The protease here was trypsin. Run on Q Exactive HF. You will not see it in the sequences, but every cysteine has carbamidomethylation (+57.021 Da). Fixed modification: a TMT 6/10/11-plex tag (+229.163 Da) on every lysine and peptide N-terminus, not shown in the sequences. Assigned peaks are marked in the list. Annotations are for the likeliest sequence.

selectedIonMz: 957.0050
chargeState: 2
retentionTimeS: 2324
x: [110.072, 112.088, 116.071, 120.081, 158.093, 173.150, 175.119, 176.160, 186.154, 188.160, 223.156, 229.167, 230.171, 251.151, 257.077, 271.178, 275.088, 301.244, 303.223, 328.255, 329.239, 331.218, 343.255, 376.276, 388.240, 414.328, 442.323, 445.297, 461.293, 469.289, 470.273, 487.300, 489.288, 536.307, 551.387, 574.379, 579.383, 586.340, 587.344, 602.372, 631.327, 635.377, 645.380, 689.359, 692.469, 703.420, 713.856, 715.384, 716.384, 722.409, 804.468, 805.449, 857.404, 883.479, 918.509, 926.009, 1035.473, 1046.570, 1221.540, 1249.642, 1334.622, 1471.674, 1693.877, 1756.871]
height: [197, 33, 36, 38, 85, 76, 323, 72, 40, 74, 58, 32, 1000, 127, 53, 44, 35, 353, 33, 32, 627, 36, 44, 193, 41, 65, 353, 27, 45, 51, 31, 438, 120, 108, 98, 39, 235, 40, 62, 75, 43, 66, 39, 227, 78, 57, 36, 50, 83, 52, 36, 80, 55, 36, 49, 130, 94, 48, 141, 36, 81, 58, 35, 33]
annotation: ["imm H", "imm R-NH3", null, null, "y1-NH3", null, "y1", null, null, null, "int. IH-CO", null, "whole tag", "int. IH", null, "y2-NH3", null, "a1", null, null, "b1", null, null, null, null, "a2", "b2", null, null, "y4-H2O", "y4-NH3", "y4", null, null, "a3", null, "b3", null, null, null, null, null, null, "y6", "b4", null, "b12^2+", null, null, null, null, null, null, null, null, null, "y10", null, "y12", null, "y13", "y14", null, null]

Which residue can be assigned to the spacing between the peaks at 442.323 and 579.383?
The match is histidine (H): gap 137.060, residue mass 137.059.

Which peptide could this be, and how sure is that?
VIHLGEGSSDSDQAIR (almost certain)

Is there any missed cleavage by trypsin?
There are none.

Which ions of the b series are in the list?
b1, b2, b3, b4 and b12.

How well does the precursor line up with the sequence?
The theoretical m/z is 956.9999, which gives an error of +5.3 ppm.